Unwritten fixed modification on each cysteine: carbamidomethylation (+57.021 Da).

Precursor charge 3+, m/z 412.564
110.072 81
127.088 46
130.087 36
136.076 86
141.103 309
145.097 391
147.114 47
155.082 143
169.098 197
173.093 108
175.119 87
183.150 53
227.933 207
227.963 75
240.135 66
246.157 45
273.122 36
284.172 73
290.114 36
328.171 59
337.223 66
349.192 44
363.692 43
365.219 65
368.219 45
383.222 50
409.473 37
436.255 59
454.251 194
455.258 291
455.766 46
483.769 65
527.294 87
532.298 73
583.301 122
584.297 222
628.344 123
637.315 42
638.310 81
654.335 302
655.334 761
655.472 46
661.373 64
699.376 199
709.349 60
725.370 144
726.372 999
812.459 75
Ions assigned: 147.114 (y(1)), 284.172 (y(2)), 527.294 (y(5)), 628.344 (y(6)), 699.376 (y(7)), 812.459 (y(8)), 455.258 (y(9)^2), 483.769 (y(10)^2), 532.298 (y(11)^2), 173.093 (b(2)), 130.087 (y(1)-NH3), 155.082 (b(2)-H2O), 145.097 (a(2)), 365.219 (PGPI internal), 436.255 (PGPIA internal), 110.072 (H immonium)
Potential peptides:
1) TAPGPIATGSVHK: 99%
Modified residues: none
Formula: C54H90N16O17
Intensity explained: 29%
Bonds covered: 9 of 12
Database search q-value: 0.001

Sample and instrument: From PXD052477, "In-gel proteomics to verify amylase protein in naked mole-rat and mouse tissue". Species in the dataset: Mus musculus and Heterocephalus glaber. Sample details: extract: in-gel tryptic digest. The peptides come from proteins digested with trypsin. Which instrument and fragmentation? Orbitrap Exploris 480 and HCD.